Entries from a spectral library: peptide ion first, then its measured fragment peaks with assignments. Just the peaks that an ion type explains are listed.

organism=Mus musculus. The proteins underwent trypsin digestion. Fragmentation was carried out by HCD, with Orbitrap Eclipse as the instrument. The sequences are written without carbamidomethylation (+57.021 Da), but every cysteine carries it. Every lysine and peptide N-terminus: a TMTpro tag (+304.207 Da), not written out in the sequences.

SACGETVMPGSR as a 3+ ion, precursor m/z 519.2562
175.119 8 y1+
187.072 8 GE internal
208.617 11 y4++
319.173 8 y3+
392.247 22 b1+
399.200 22 y4-NH3+
416.226 100 y4+
435.289 6 a2+
445.274 4 b2-H2O+
463.284 37 b2+
529.256 5 y5-H2O+
530.240 6 y5-NH3+
547.267 70 y5+
595.320 10 a3+
623.316 41 b3+
646.336 33 y6+
680.337 39 b4+
747.383 36 y7+
781.385 7 a5+
809.380 31 b5+
858.415 4 y8-H2O+
876.426 4 y8+
892.417 31 b6-H2O+
910.427 19 b6+
915.437 10 y9-H2O+
933.447 9 y9+
1009.496 4 b7+
Probability correct: 0.99